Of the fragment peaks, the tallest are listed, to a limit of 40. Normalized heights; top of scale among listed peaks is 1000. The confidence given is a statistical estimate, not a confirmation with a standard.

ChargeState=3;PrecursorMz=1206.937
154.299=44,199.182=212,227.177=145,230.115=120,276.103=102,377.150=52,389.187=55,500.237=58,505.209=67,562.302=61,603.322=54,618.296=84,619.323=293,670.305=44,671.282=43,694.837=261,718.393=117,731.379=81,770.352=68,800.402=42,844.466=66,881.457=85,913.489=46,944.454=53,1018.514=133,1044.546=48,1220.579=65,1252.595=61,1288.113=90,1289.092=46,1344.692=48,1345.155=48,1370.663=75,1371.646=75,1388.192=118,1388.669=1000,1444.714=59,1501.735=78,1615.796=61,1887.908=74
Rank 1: LITQM[Oxidation]QLSLAESEASLGNTNIPASDHYVGPNGFK
Assignment confidence: good, 90%
Runners-up: none
Formula: C157H248N42O54S | Calculated mass: 3617.7672 Da | Protein: Laminin subunit gamma-2 (LAMC2, Q13753) | Protein positions: 722-755 | Taxon: Homo sapiens | Neutral mass: 3617.789 Da | Order not shown by the fragments: T3-M5, S8-L9, E11-L16, G17-T19, N20-I21, P22-A23, S24-D25, P30-K34
Ions assigned: 1388.669 (y13), 619.323 (y6), 694.837 (y13 2+), 199.182 (a2), 227.177 (b2), 1018.514 (y9), 230.115 (internal TQ), 718.393 (y7), 276.103 (internal QM[Oxidation]), 1288.113 (y25 2+), 881.457 (y8), 731.379 (b6), 1370.663 (y13-H2O), 1371.646 (y13-NH3), 1887.908 (y18), 505.209 (internal TQM[Oxidation]Q), 844.466 (b7), 1220.579 (y11), 562.302 (y5), 1615.796 (y15), 1252.595 (y24 2+), 1444.714 (y28 2+), 389.187 (internal M[Oxidation]QL), 603.322 (b5), 944.454 (y18 2+), 377.150 (internal TQM[Oxidation]), 913.489 (b8-H2O), 671.282 (internal PASDHY)

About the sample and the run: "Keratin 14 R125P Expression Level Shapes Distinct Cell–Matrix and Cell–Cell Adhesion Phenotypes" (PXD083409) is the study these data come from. The sample under study is from Homo sapiens. Conditions of this sample: material: integrin adhesion complexes from keratinocytes; time: 72 h culture; extract: DTBP-crosslinked integrin adhesion complex isolation, in-gel trypsin digestion. Proteolysis: trypsin. Acquired on Q Exactive HF.